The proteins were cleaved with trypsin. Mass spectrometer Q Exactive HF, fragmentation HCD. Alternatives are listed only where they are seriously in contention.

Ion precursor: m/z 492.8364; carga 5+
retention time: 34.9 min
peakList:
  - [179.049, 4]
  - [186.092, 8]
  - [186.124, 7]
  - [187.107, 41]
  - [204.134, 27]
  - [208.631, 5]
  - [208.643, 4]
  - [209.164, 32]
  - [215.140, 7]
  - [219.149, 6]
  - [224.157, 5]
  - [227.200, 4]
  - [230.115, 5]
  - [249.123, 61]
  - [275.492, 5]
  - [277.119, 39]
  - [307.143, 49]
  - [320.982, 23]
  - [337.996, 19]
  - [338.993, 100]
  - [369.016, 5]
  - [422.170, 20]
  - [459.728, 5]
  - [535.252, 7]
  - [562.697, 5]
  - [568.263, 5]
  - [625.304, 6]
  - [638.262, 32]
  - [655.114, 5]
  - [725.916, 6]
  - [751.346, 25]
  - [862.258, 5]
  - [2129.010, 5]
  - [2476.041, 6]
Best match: SVFELTQQHHHDHLICLDCGK 90%
Error: -0.7 ppm
Bond coverage: 7 of 20
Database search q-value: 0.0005
Precursor neutral mass: 2459.146 Da
Order not shown by the fragments: S1-V2, F3-L14, G20-K21
Interpreted peaks:
186.124	y2-H2O
187.107	b2
204.134	y2
307.143	y3
422.170	y4
535.252	y5
638.262	y6
751.346	y7